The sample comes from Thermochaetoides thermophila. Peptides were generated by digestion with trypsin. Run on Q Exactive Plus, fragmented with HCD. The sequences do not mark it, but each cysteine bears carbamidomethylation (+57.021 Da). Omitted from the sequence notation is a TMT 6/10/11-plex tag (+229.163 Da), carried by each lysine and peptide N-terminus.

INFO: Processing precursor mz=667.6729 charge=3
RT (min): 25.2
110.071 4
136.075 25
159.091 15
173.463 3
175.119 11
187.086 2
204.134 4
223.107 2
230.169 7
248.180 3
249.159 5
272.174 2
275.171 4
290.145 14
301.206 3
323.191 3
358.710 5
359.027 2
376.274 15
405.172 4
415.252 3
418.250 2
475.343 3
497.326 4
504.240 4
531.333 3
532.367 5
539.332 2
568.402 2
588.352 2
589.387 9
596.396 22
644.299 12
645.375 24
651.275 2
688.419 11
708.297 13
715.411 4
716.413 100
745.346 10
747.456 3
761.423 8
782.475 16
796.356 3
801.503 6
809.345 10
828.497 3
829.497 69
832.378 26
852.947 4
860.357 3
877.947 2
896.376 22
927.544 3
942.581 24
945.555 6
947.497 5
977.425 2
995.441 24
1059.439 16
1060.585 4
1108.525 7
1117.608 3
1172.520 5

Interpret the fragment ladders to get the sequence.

The precursor's neutral mass is 1999.997 Da, given m/z 667.6729 and charge 3+.

Take water plus a proton (19.018) as the start and read the y series from the C-terminus:
y1 175.119: +156.101 = R
y2 290.145: +115.026 = D
y3 405.172: +115.027 = D
y4 504.240: +99.068 = V
y5 651.275: +147.035 = M(+15.99)
y6 708.297: +57.022 = G
y7 809.345: +101.048 = T
y8 896.376: +87.031 = S
y9 1059.439: +163.063 = Y
y10 1172.520: +113.081 = L/I
From the final y ion to the whole peptide (MH+): 828.48 = a gap that this step does not resolve

The b ladder begins at 1.007 (a proton) and is read from the N-terminus:
b2 418.250: +417.243 = a gap that fits G + M, or S + T, after taking off the terminal +229.16 (order open)
b3 531.333: +113.083 = L/I
b4 588.352: +57.019 = G
b5 645.375: +57.023 = G
b6 716.413: +71.038 = A
b7 829.497: +113.084 = L/I
b8 942.581: +113.084 = L/I

Putting the steps together: (417.243 Da)LGGALLYSTGM(ox)VDDR. This is not a full sequence. Any L could be I.

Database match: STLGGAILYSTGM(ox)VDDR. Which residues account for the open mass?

- (tmt)-ST: calculated 417.243, observed 417.243
Total: 2000.009 Da calculated, 1999.997 Da from the precursor.

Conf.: 99%
Peak identities: 136.075: imm Y; 175.119: y1; 230.169: whole tag; 290.145: y2; 405.172: y3; 418.250: b2; 504.240: y4; 531.333: b3; 588.352: b4; 644.299: y6-CH4SO; 645.375: b5; 651.275: y5; 688.419: a6; 708.297: y6; 716.413: b6; 745.346: y7-CH4SO; 801.503: a7; 809.345: y7; 829.497: b7; 832.378: y8-CH4SO; 896.376: y8; 942.581: b8; 995.441: y9-CH4SO; 1059.439: y9; 1108.525: y10-CH4SO; 1172.520: y10